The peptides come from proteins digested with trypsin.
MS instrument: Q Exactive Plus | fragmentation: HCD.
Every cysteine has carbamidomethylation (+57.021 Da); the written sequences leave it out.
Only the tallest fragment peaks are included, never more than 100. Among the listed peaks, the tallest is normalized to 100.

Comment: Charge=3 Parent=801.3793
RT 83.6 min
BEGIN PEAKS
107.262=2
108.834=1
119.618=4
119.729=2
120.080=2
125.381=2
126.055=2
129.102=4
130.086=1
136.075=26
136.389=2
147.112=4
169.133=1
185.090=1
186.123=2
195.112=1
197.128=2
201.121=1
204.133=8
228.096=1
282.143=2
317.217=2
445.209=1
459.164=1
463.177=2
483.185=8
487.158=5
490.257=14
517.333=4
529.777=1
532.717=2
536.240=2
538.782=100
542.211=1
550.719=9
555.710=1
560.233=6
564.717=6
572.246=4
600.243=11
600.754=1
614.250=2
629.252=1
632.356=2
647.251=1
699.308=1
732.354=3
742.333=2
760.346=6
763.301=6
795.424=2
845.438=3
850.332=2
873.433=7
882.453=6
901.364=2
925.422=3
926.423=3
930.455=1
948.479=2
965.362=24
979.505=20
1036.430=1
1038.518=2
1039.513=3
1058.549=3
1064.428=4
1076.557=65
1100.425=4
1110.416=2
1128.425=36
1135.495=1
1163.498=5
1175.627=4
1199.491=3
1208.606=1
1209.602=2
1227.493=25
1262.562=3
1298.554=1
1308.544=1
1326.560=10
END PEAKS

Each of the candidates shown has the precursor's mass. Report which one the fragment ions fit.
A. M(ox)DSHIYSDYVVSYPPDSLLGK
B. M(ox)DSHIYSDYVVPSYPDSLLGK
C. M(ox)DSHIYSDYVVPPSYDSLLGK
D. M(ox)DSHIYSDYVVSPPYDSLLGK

Answer: C

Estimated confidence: 0.99
Matched peaks: 538.782 (y10++), 1076.557 (y10), 1128.425 (b9), 136.075 (Imm-Y), 1227.493 (b10), 965.362 (b8), 979.505 (y9), 490.257 (y9++), 600.243 (b5), 1326.560 (b11), 483.185 (b8++), 204.133 (y2), 560.233 (int. PPSYD), 763.301 (b6), 564.717 (b9++), 882.453 (y8), 487.158 (b4), 1163.498 (b10-CH4SO), 1100.425 (a9), 129.102 (y1-H2O), 1064.428 (b9-CH4SO), 1175.627 (y11), 517.333 (y5), 572.246 (a5), 147.112 (y1), 1262.562 (b11-CH4SO), 1058.549 (y10-H2O), 1199.491 (a10), 317.217 (y3), 795.424 (y7), 850.332 (b7), 614.250 (b10++), 197.128 (int. VP), 632.356 (y6), 536.240 (b5-CH4SO), 186.123 (y2-H2O), 282.143 (int. PPS), 1110.416 (b9-H2O), 901.364 (b8-CH4SO), 463.177 (int. PSYD), 195.112 (int. PP), 529.777 (y10-H2O++), 169.133 (int. VP-CO), 445.209 (int. PPSY), 699.308 (b6-CH4SO), 130.086 (y1-NH3), 555.710 (b9-H2O++), 201.121 (int. SL), 459.164 (a4), 1308.544 (b11-H2O), 185.090 (int. PS)